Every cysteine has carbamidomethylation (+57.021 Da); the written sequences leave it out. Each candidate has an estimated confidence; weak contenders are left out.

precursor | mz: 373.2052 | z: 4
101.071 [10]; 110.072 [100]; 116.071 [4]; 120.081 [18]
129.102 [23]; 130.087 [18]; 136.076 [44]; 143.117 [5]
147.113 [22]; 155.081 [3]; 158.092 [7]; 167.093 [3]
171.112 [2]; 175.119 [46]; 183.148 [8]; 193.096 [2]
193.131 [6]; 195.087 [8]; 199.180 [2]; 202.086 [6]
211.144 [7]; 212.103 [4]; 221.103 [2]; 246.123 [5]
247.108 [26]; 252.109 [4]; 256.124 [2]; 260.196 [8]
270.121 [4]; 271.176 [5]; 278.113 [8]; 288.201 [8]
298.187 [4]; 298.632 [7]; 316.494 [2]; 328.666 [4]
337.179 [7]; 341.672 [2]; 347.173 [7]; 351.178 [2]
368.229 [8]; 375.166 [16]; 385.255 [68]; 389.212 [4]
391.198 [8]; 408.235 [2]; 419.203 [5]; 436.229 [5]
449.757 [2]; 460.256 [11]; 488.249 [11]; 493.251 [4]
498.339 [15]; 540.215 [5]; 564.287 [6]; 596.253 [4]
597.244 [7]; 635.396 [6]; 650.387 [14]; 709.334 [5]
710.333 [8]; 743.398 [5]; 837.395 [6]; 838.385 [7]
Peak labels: 175.119 (y1 +R), 288.201 (y2 +L), 385.255 (y3 +P), 193.131 (y3²⁺), 498.339 (y4 +L), 635.396 (y5 +H), 158.092 (y1-NH3), 271.176 (y2-NH3), 368.229 (y3-NH3), 540.215 (b5-NH3), 270.121 (b5-H2O²⁺), 596.253 (b6-H2O), 597.244 (b6-NH3), 298.632 (b6-H2O²⁺), 709.334 (b7-H2O), 837.395 (b8-H2O), 838.385 (b8-NH3), 419.203 (b8-H2O²⁺), 101.071 (a1), 143.117 (internal GL-CO), 167.093 (internal GH-CO), 171.112 (internal GL), 183.148 (internal LP-CO), 195.087 (internal GH), 211.144 (internal LP), 252.109 (internal GHG), 436.229 (internal HGLQ), 110.072 (imm. H), 136.076 (imm. Y)
Peptide: QYAGHGLQHLPLR
ID confidence: very likely
Monoisotopic mass: 1488.7950 Da
Precursor error: -2.2 ppm
Intensity explained: 60%
Backbone bonds with an ion: 5 of 12
Observed mass: 1488.792 Da

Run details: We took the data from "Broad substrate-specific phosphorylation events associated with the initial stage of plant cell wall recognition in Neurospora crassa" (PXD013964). Material from Neurospora crassa was analysed. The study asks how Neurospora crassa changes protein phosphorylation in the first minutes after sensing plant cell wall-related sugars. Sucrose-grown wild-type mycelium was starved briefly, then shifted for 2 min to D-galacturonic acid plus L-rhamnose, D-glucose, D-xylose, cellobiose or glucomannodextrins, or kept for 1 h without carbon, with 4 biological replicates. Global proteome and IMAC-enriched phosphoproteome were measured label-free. Sample conditions: strain: FGSC 2489; genotype: wild type; medium: Vogel's salts, pre-grown on 2% sucrose; treatment: glucomannodextrins; dose: 2 mM; time: 2 minute. The proteins were cleaved with trypsin. Recorded on Q Exactive.